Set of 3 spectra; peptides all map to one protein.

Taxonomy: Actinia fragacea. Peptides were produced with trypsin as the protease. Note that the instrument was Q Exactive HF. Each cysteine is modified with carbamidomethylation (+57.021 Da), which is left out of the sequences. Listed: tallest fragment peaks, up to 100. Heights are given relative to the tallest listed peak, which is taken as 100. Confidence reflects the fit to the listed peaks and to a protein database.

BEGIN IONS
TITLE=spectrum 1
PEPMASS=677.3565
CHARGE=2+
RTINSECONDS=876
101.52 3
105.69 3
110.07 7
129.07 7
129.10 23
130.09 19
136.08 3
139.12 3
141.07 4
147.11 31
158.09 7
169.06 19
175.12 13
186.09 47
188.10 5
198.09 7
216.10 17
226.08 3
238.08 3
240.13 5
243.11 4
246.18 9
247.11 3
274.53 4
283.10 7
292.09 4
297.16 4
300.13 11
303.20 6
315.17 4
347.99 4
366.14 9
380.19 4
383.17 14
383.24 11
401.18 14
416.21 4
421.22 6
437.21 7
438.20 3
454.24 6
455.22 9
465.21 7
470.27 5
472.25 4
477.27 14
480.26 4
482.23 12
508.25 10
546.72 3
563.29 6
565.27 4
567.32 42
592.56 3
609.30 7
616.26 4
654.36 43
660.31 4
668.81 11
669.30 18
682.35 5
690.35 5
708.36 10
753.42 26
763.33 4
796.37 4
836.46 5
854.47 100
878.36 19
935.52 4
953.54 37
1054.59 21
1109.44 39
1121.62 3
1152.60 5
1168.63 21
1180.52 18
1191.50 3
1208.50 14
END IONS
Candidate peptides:
- GQNTVTVSPSHVK 0.90
Matched peaks: immonium H = 110.07; y1-H2O = 129.10; y1-NH3 = 130.09; y1 = 147.11; a2 = 158.09; b2-NH3 = 169.06; b2 = 186.09; int NT-CO = 188.10; int NT-H2O = 198.09; int NT = 216.10; int QN = 243.11; y2 = 246.18; b3-NH3 = 283.10; int NTV-H2O = 297.16; b3 = 300.13; int NTV = 315.17; b4-H2O = 383.17; y3 = 383.24; b4 = 401.18; int NTVT = 416.21; int PSHV = 421.22; y4 = 470.27; b5-H2O = 482.23; y5 = 567.32; y6 = 654.36; b7-H2O = 682.35; y7 = 753.42; y8-H2O = 836.46; y8 = 854.47; y9-H2O = 935.52; y9 = 953.54; y10 = 1054.59; y11 = 1168.63

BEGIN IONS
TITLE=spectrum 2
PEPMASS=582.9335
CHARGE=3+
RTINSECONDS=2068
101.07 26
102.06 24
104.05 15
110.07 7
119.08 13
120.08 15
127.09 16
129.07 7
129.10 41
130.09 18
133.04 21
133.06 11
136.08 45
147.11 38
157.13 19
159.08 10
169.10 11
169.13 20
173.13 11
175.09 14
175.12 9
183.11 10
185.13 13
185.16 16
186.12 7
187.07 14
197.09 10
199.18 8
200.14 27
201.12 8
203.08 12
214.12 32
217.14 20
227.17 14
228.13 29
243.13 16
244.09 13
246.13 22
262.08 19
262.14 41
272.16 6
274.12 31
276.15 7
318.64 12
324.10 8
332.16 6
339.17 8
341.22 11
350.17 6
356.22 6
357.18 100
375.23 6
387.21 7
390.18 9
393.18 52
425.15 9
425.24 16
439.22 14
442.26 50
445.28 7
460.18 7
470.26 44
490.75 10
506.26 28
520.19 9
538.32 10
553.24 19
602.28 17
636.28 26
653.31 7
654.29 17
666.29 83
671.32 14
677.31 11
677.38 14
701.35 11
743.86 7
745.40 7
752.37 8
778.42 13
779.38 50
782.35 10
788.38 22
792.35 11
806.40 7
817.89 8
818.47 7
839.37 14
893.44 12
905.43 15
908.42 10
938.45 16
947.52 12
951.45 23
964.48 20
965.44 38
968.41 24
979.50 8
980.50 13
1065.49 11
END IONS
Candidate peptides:
- KTCYTQGEICIMDK 0.99
Matched peaks: immonium Q = 101.07; immonium E = 102.06; immonium M = 104.05; y1-H2O = 129.10; y1-NH3 = 130.09; immonium C(cam) = 133.04; immonium Y = 136.08; y1 = 147.11; y3^2 = 197.09; y2 = 262.14; b5-H2O^2 = 318.64; int ICI = 387.21; b3 = 390.18; y3 = 393.18; int TCY = 425.15; int GEIC = 460.18; y4 = 506.26; int CIMD = 520.19; b4 = 553.24; b5-H2O = 636.28; b5 = 654.29; y5 = 666.29; y6 = 779.38; b6 = 782.35; b7 = 839.37; y7 = 908.42; y8 = 965.44; b8 = 968.41
Probably mixed in: ALSFYHGQIK, 2+, precursor 582.31. Ions: b2 = 185.13; b3 = 272.16; y4 = 445.28; y6 = 745.40; y8 = 979.50

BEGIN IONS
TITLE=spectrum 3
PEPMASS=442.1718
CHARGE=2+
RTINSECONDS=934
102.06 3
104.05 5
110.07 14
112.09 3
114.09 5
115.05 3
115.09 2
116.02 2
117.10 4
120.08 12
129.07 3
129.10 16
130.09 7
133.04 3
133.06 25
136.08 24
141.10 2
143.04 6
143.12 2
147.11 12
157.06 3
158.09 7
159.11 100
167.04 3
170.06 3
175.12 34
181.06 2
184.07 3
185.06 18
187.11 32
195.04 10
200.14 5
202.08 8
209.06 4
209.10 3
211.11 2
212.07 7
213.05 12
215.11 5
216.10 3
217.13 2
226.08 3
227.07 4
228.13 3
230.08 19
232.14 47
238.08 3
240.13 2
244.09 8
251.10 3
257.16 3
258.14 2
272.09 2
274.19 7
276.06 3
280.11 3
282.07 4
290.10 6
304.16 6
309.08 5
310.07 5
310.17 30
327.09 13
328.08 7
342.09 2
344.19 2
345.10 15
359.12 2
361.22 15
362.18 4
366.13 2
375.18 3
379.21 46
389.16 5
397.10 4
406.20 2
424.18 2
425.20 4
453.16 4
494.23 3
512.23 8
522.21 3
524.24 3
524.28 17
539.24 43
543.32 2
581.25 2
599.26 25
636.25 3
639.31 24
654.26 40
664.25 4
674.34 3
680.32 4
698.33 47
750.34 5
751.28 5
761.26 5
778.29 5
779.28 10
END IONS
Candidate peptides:
- DNDCFGR 0.99
Matched peaks: immonium R-NH3 = 112.09; immonium F = 120.08; immonium C(cam) = 133.04; y1-NH3 = 158.09; y1 = 175.12; a2 = 202.08; b2-H2O = 212.07; b2-NH3 = 213.05; y2-NH3 = 215.11; b2 = 230.08; y2 = 232.14; b3-H2O = 327.09; b3-NH3 = 328.08; b3 = 345.10; y3-NH3 = 362.18; y3 = 379.21; y4-NH3 = 522.21; y4 = 539.24; y5-H2O = 636.25; y5 = 654.26; y6-NH3 = 751.28
Probably mixed in: SVVSSDYK, 2+, precursor 442.72. Ions: y1 = 147.11; b2 = 187.11; y2 = 310.17; y3 = 425.20; y4 = 512.23; y5 = 599.26; y6 = 698.33

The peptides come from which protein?
Neurogenic locus notch homolog protein 1-like isoform X1 (LOC116305499, A0A6P8IW82, Actinia tenebrosa).